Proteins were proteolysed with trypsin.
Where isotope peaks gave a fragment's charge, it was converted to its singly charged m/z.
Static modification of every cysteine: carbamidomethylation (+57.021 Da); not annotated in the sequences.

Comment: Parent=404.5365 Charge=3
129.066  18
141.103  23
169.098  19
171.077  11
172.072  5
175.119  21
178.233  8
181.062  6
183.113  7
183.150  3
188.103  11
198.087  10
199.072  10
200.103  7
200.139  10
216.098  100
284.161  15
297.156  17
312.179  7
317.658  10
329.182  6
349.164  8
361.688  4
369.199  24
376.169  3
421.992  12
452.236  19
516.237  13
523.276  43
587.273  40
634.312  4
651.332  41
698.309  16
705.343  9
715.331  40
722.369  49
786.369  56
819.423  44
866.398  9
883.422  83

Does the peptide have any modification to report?
Yes, specifically oxidation on M8.

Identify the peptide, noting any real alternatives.
1) TNLPAQAM[Oxidation]GHR [confident]

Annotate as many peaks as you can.
y1 at 175.119 | y2 at 312.179 | y3 at 369.199 | y4 at 516.237 | y5 at 587.273 | y6 at 715.331 | y7 at 786.369 | y8 at 883.422 | b2 at 216.098 | b3 at 329.182 | y4-CH4SO at 452.236 | y5-CH4SO at 523.276 | y6-CH4SO at 651.332 | y6-NH3 at 698.309 | y7-CH4SO at 722.369 | y8-CH4SO at 819.423 | y8-NH3 at 866.398 | b2-H2O at 198.087 | b2-NH3 at 199.072 | a2 at 188.103 | int PA-CO at 141.103 | int PA at 169.098 | int AQ at 200.103 | int PAQ at 297.156

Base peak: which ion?
mz=216.098; ion=b2; description=the first 2 residues (TN), charge 1+

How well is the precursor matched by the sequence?
Since the calculated m/z is 404.5365, the error works out to 0.0 ppm.

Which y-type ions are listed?
y1, y2, y3, y4, y5, y6, y7 and y8.